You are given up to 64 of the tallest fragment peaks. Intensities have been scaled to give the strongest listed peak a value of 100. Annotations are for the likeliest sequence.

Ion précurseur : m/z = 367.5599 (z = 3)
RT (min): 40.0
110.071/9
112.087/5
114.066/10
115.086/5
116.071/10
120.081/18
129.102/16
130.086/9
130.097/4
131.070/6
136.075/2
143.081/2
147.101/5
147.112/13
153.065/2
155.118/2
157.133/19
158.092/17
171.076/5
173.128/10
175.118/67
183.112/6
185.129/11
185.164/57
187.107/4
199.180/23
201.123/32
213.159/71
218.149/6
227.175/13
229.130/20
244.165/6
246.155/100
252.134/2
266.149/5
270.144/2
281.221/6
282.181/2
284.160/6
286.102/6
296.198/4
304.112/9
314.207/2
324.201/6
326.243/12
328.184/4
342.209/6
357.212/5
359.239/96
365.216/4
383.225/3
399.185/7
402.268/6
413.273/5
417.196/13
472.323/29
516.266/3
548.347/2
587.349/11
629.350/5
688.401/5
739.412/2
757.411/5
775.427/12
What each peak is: 175.12 [y1], 246.16 [y2], 359.24 [y3], 472.32 [y4], 587.35 [y5], 688.40 [y6], 775.43 [y7], 213.16 [b2], 326.24 [b3], 413.27 [b4], 629.35 [b6], 158.09 [y1-NH3], 229.13 [y2-NH3], 342.21 [y3-NH3], 757.41 [y7-H2O], 185.16 [a2], 157.13 [internal LA-CO], 173.13 [internal IS-CO], 183.11 [internal IS-H2O], 185.13 [internal LA], 199.18 [internal LI-CO], 201.12 [internal IS], 227.18 [internal LI], 286.10 [internal STD-H2O], 296.20 [internal LIS-H2O], 304.11 [internal STD], 314.21 [internal LIS], 417.20 [internal ISTD], 112.09 [imm R-NH3]
Best candidate: VLISTDLLAR
Conf.: near certain, 99%
Chemical formula: C49H89N13O15
Explained intensity: 77%
Bond coverage: 8 of 9
Neutral mass: 1099.658 Da
Order not fixed by the main ion series: V1-L2

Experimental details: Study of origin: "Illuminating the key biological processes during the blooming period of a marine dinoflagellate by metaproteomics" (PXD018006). Biological source: Prorocentrum donghaiense. Experimental condition: material: cells (field phytoplankton); setting: coastal sea, dinoflagellate bloom area; extract: tryptic peptides, high-pH reversed-phase fraction. Proteolytic enzyme: trypsin. Instrument: Q Exactive HF; fragmentation: HCD.